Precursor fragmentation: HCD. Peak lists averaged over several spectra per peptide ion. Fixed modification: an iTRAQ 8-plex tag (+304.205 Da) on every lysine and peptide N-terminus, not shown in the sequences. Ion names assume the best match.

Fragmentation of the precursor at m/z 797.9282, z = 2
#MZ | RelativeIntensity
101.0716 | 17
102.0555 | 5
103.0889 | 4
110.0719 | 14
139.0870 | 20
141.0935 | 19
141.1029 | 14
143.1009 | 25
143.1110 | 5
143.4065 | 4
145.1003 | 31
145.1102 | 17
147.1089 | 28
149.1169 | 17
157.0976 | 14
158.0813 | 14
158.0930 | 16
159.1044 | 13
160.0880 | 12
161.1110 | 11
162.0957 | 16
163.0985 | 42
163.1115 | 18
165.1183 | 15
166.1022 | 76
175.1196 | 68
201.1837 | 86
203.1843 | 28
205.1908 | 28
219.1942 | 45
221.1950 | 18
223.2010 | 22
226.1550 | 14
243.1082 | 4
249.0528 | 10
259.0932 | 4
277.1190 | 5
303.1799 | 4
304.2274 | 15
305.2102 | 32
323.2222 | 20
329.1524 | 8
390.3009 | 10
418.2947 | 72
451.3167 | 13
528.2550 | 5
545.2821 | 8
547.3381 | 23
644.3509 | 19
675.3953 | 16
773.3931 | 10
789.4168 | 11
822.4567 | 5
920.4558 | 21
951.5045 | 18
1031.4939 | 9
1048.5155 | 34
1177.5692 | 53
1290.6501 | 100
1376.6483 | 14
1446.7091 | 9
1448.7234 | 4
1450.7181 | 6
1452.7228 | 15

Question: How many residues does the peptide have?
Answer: 10 residues.

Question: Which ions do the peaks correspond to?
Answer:
175.1196 y1
303.1799 y2
545.2821 y4
644.3509 y5
773.3931 y6
920.4558 y7
1048.5155 y8
1177.5692 y9
418.2947 b1
547.3381 b2
675.3953 b3
822.4567 b4
951.5045 b5
158.0930 y1-NH3
528.2550 y4-NH3
1031.4939 y8-NH3
390.3009 a1
789.4168 precursor-NH3++
101.0716 imm. Q
102.0555 imm. E
305.2102 whole tag

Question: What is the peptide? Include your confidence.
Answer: LEQFEVNQQR
Posterior probability: 99%

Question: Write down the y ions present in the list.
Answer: y1, y2, y4, y5, y6, y7, y8 and y9.